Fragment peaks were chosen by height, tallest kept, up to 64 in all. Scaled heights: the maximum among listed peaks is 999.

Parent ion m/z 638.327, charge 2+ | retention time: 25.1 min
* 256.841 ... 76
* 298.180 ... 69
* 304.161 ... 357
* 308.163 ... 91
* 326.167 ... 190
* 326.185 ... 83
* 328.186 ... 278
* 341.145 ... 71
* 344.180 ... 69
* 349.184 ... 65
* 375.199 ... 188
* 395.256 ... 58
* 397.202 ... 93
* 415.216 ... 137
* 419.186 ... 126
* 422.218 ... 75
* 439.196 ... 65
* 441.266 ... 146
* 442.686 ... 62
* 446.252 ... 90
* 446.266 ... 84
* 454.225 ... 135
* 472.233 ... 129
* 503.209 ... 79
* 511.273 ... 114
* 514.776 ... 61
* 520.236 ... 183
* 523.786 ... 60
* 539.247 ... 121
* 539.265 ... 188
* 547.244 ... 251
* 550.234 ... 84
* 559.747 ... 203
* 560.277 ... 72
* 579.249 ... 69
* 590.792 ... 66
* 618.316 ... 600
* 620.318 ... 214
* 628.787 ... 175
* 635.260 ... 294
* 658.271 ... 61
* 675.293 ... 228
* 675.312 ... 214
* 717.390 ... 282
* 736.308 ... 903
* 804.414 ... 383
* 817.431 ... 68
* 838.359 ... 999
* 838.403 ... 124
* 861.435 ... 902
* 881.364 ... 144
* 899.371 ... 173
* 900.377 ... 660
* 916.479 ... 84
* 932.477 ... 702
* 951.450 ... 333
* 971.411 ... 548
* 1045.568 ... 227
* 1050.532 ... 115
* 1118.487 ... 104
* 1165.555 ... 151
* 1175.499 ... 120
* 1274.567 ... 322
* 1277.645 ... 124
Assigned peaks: y4 (446.266), y6 (618.316), y7 (717.390), y8 (804.414), y9 (861.435), y10 (932.477), y11 (1045.568), b3 (344.180), b4 (415.216), b5 (472.233), y9-18^2+ (422.218), y11-17^2+ (514.776), b3-18 (326.167), b4-18 (397.202), b5-18 (454.225)
Rank 1: Q[Deamidated]TLAGSVGDTVAR
Confidence in the match: 99%
Mods: deamidation on Q1
Theoretical neutral mass: 1274.6466 Da
Bonds covered: 7 of 12
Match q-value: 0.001
From protein: Autotransporter protein (CCNA_00290, A0A0H3C5K7)
Protein positions: 1014-1026
Taxon: Caulobacter vibrioides
Precursor neutral mass: 1274.639 Da
Order taken from the database: Q1-T2, G8-D9, T10-R13

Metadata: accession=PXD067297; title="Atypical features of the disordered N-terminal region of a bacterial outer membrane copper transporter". The material is from Caulobacter vibrioides NA1000. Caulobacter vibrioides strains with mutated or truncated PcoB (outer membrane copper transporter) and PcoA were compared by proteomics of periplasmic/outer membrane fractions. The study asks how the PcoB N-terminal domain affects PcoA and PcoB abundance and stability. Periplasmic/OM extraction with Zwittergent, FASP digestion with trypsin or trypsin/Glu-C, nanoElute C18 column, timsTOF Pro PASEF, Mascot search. Conditions of this sample: strain: NA1000; medium: PYE. Peptides were produced with trypsin as the protease. Instrument of acquisition: timsTOF Pro.